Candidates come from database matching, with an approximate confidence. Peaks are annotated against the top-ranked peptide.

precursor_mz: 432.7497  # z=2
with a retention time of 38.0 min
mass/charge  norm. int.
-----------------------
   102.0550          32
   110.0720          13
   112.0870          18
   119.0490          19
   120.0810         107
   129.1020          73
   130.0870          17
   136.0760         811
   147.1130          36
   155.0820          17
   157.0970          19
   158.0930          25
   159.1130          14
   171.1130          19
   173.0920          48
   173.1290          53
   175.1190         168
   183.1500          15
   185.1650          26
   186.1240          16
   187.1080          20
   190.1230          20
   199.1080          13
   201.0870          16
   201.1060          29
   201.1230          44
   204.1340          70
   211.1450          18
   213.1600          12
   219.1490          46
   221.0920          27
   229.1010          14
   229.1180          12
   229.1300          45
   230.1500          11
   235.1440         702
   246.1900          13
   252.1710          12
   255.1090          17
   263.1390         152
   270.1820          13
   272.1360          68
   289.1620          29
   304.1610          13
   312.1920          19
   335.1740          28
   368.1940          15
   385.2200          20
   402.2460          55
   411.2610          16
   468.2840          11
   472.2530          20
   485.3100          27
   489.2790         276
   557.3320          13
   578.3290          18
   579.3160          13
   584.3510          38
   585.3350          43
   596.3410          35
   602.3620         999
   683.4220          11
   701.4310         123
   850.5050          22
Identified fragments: y(5) = 602.36, Imm-Y = 136.08, a(2) = 235.14, y(4) = 489.28, y(1) = 175.12, b(2) = 263.14, y(6) = 701.43, y(2)-NH3 = 272.14, y(3) = 402.25, internal LS-CO = 173.13, internal LS = 201.12, y(5)-NH3 = 585.34, y(5)-H2O = 584.35, y(2) = 289.16, internal VL-CO = 185.17, y(1)-NH3 = 158.09, y(3)-NH3 = 385.22, y(4)-NH3 = 472.25, Imm-R-NH3 = 112.09, internal VL = 213.16, y(6)-H2O = 683.42
Best hit: YVLSLNR, 99%
PTMs: none
Precursor error: -1.9 ppm
Matched intensity: 77%
Bonds covered: 6 of 6
Stretches of unproven order: none

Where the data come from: Proteolytic enzyme: trypsin. Mass spectrometer: Q Exactive HF-X.